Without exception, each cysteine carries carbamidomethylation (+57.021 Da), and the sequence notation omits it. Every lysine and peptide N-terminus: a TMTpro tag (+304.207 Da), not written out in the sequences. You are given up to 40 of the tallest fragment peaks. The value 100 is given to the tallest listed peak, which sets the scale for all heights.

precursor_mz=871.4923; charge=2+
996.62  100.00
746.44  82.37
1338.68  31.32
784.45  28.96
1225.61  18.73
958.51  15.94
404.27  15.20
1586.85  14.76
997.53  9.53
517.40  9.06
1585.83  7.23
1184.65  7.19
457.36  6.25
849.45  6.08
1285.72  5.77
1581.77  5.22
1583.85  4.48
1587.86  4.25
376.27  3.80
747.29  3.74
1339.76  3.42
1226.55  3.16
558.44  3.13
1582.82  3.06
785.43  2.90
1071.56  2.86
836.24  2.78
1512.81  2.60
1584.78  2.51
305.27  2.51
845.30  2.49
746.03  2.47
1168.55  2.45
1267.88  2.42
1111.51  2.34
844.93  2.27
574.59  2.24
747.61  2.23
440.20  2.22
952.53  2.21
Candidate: VIGGDPDLITPGQR (0.99)
Formula: C70[13C]7H129N19[15N]2O24 | Theoretical neutral mass: 1740.9695 Da | Precursor error: +0.3 ppm | Cleavages seen: 9 of 13 | Organism: Streptomyces formicae | Neutral mass: 1740.970 Da
Explained peaks: 457.36 -> y4; 558.44 -> y5 +T; 784.45 -> y7 +LI; 996.62 -> y9 +PD; 1111.51 -> y10 +D; 1168.55 -> y11 +G; 1225.61 -> y12 +G; 1338.68 -> y13 +I; 404.27 -> b1 +V; 517.40 -> b2 +I; 746.44 -> b5 +GGD; 958.51 -> b7 +PD; 1071.56 -> b8 +L; 1184.65 -> b9 +I; 1285.72 -> b10 +T; 440.20 -> y4-NH3; 376.27 -> a1; 747.29 -> b5 isotope; 785.43 -> y7 isotope; 997.53 -> y9 isotope; 1226.55 -> y12 isotope; 1339.76 -> y13 isotope

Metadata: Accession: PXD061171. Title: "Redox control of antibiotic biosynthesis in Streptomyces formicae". Derived from Streptomyces formicae. Experimental condition: material: whole-cell biomass; medium: SFM agar; time: 5 days growth. The protease used was trypsin. The instrument in this experiment was Orbitrap Eclipse; ions were fragmented by CID. MS2 resolution: low (0.5 m/z tolerance).